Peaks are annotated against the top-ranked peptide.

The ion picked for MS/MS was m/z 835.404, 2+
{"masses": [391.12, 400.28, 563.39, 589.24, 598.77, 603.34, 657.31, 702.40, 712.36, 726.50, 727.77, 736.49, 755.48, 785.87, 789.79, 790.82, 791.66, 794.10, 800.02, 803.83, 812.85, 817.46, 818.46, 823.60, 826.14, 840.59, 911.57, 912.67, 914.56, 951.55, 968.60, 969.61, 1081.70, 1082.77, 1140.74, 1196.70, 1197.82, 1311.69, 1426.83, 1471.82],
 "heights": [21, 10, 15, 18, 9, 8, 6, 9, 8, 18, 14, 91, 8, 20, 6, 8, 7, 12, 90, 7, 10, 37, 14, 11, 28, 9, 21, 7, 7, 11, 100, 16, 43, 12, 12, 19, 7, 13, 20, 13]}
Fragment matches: {"400.28": "y3 +RPK", "563.39": "y4 +Y", "726.50": "y5 +Y", "840.59": "y6 +N", "911.57": "y7 +A", "968.60": "y8 +G", "1081.70": "y9 +I", "1196.70": "y10 +D", "598.77": "y10^2", "1311.69": "y11 +D", "1471.82": "y12 +C[+57.0215]", "736.49": "y12^2", "785.87": "y13^2 +V", "589.24": "b5", "702.40": "b6 +I", "1426.83": "b12", "823.60": "y6-NH3", "951.55": "y8-NH3", "912.67": "y7 M+1", "969.61": "y8 M+1", "1082.77": "y9 M+1", "1197.82": "y10 M+1"}
Peptide matches:
1. VVC[+57.0215]DDIGANYYRPK | confident
Elemental formula: C73H112N20O23S
Calculated mass: 1668.7930 Da
Cleavages seen: 12 of 13
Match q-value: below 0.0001
Protein's organism: Staphylococcus aureus

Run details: The sample under study is from Staphylococcus aureus subsp. aureus str. Newman. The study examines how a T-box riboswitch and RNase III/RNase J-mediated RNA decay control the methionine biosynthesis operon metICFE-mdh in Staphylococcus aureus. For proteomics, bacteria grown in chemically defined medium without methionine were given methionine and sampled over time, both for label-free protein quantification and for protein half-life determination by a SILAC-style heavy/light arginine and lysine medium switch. The sample was digested using trypsin. Fragment ions were generated by CID. MS2 resolution: low (0.5 m/z tolerance).